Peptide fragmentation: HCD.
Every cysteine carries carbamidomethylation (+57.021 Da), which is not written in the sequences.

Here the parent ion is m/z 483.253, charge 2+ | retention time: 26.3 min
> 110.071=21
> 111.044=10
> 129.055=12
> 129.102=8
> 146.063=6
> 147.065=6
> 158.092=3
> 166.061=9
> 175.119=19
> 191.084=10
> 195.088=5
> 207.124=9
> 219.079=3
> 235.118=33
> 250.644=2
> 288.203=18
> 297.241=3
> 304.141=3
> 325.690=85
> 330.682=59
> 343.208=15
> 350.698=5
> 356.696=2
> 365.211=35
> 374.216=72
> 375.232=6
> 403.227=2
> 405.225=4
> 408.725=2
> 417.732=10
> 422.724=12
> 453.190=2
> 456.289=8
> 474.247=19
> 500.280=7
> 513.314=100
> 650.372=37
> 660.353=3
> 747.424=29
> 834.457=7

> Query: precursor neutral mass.
Applying (m/z − 1.00728) × 2 yields 964.491 Da.

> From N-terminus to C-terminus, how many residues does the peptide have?
It has 9 residues.

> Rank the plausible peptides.
MSPHGLPAR
Match confidence: 0.99
Alternative assignments: none found

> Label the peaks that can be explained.
imm. H at 110.071, y(1)-NH3 at 158.092, y(1) at 175.119, a(2) at 191.084, HG internal at 195.088, PH-CO internal at 207.124, b(2) at 219.079, PH internal at 235.118, y(6)(2+) at 325.690, y(3) at 343.208, y(7)(2+) at 374.216, PHGL internal at 405.225, y(8)-H2O(2+) at 408.725, y(8)(2+) at 417.732, b(4) at 453.190, y(4) at 456.289, p-H2O(2+) at 474.247, y(5) at 513.314, y(6) at 650.372, y(7) at 747.424, y(8) at 834.457

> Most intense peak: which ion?
m/z 513.314, ion y(5), the last 5 residues (GLPAR), charge 1+.

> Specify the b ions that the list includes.
b2 and b4.

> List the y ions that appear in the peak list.
y1, y3, y4, y5, y6, y7 and y8.

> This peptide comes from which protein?
Metastasis-associated protein MTA1 (MTA1, Q13330), residues 448 to 456.